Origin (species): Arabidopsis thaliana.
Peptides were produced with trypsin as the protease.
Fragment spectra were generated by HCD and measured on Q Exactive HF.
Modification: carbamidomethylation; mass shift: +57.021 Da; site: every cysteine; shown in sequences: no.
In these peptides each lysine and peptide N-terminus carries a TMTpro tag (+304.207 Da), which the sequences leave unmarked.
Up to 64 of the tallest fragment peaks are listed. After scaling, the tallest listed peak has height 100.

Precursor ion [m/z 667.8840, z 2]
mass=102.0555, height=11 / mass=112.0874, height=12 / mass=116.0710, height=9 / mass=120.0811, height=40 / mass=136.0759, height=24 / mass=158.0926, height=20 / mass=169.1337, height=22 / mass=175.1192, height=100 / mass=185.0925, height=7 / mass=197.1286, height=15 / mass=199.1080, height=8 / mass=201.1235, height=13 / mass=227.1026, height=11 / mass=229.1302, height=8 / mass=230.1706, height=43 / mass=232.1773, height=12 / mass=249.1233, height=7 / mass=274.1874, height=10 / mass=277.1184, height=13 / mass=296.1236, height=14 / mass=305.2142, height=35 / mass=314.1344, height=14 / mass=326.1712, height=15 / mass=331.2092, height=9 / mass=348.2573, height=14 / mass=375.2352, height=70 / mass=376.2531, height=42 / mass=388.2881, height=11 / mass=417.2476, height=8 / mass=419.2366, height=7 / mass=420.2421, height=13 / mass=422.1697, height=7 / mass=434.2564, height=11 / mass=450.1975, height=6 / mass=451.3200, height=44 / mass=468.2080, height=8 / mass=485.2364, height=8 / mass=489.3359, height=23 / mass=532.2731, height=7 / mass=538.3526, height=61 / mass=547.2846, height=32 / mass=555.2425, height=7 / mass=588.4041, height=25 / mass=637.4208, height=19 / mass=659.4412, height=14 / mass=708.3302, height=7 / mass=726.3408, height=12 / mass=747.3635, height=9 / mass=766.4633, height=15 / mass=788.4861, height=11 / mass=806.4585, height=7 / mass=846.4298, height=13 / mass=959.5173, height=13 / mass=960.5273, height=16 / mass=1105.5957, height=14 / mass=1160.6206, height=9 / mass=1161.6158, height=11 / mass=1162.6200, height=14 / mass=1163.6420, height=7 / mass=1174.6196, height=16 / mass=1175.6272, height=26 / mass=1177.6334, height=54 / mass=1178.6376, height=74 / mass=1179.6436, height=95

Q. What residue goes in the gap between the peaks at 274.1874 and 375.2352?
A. Difference 101.0478, in line with threonine (T) (residue mass 101.0477).

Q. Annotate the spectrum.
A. 102.06 immonium E | 112.09 immonium R-17 | 158.09 y(1)-17 | 175.12 y(1) | 274.19 y(2) | 305.21 cleaved tag | 348.26 a(1) | 375.24 y(3) | 376.25 b(1) | 489.34 b(2) | 547.28 y(5) | 588.40 b(3) | 659.44 b(4) | 747.36 y(7) | 788.49 b(5) | 846.43 y(8) | 959.52 y(9) | 960.53 b(7)

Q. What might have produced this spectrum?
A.
#1 AIVAEGDTVR (very high, 99%)

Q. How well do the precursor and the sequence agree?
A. theoretical_mz=667.8836; error=+0.6 ppm.